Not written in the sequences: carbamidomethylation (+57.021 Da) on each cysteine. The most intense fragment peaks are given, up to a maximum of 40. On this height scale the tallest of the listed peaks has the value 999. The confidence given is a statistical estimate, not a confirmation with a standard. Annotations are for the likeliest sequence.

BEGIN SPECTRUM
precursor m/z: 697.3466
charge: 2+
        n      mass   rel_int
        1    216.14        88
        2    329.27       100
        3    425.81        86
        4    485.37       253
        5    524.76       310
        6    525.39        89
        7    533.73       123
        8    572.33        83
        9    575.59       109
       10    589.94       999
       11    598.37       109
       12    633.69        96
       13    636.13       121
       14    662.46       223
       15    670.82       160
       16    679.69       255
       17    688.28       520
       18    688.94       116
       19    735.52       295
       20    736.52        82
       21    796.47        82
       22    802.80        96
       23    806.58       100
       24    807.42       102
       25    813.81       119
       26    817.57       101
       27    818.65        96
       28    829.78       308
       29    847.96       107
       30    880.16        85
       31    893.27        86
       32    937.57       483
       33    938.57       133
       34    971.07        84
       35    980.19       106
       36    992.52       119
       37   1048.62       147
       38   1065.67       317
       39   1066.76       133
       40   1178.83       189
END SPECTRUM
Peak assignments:
y(3) 485.37
y(4) 598.37
y(5) 735.52
y(6)++ 425.81
y(7) 937.57
y(8) 1065.67
y(9) 1178.83
y(9)++ 589.94
b(2) 216.14
b(3) 329.27
b(7) 796.47
y(8)-NH3 1048.62
parent-H2O++ 688.28
y(5) 13C 736.52
y(7) 13C 938.57
y(8) 13C 1066.76
Best hit: SQIQSDHLFYR
Assignment confidence: 0.99
Calculated mass: 1392.6786 Da | Error: +0.0 ppm | Cleavages seen: 7 of 10 | From protein: Phosphoribosylamine--glycine ligase (purD, P65895) | Residues: 394-404 | Observed mass: 1392.679 Da

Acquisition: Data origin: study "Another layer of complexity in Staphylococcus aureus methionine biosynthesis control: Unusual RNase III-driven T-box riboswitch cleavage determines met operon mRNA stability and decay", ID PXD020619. The biological source of the sample is Staphylococcus aureus subsp. aureus str. Newman. Recorded for this sample: strain: Newman; material: cells; medium: chemically defined medium without methionine; treatment: methionine addition after methionine deprivation; dose: 10 mM methionine. Peptides were produced with trypsin as the protease. Expect fragment mass errors of up to 0.5 m/z.